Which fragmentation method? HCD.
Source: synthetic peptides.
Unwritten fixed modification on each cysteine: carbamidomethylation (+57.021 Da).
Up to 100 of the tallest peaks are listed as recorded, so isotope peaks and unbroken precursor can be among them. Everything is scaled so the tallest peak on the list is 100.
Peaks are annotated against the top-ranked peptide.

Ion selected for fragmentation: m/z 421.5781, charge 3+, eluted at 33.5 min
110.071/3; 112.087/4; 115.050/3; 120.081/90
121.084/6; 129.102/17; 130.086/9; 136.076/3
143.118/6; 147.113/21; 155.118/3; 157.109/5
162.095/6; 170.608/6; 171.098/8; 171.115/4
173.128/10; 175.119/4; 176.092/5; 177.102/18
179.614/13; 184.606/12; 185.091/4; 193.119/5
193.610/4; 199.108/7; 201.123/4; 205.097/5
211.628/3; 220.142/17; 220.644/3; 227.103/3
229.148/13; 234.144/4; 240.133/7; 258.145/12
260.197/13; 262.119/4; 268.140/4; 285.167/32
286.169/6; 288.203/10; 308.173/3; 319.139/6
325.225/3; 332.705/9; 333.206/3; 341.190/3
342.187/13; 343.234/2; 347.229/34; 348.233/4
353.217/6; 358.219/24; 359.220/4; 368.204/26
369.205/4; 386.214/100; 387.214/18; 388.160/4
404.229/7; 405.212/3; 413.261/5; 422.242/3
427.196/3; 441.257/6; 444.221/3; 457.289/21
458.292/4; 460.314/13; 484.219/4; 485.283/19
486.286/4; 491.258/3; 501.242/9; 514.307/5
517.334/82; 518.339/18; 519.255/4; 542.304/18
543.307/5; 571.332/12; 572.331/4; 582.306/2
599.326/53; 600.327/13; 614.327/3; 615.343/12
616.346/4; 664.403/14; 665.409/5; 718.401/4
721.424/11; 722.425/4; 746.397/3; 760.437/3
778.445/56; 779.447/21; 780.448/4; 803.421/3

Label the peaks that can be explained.
386.21 [b3], 120.08 [imm. F], 517.33 [y5], 778.45 [y8], 599.33 [b6], 347.23 [y3], 285.17 [b2], 368.20 [b3-H2O], 358.22 [a3], 457.29 [a4], 147.11 [y1], 779.45 [y8 isotope], 485.28 [b4], 387.21 [b3 isotope], 518.34 [y5 isotope], 177.10 [int GF-CO], 542.30 [b5], 129.10 [y1-H2O], 664.40 [y6], 260.20 [y2], 600.33 [b6 isotope], 460.31 [y4], 184.61 [b3-H2O++], 571.33 [a6], 258.15 [int TVG], 721.42 [y7], 173.13 [int TV-CO], 332.71 [y6++], 130.09 [y1-NH3], 240.13 [int TVG-H2O], 286.17 [b2 isotope], 319.14 [int GGFG], 121.08 [imm. F isotope], 205.10 [int GF], 665.41 [y6 isotope], 543.31 [b5 isotope], 514.31 [a5], 369.21 [b3-H2O isotope], 112.09 [imm. R-NH3], 262.12 [int GGF], 486.29 [b4 isotope], 193.61 [b3++], 458.29 [a4 isotope], 268.14 [b2-NH3], 348.23 [y3 isotope], 780.45 [y8 2nd isotope], 718.40 [a7], 359.22 [a3 isotope], 201.12 [int TV], 722.43 [y7 isotope], 572.33 [a6 isotope], 405.21 [int FGLS], 115.05 [int GG], 760.44 [y8-H2O], 803.42 [b8], 333.21 [y6++ isotope], 746.40 [b7]

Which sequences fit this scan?
1) RQTVGGFGLSIK | secure

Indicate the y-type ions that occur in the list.
y1, y2, y3, y4, y5, y6, y7 and y8.

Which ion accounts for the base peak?
Identity of m/z 386.214: b3 - the first 3 residues (RQT), charge 1+.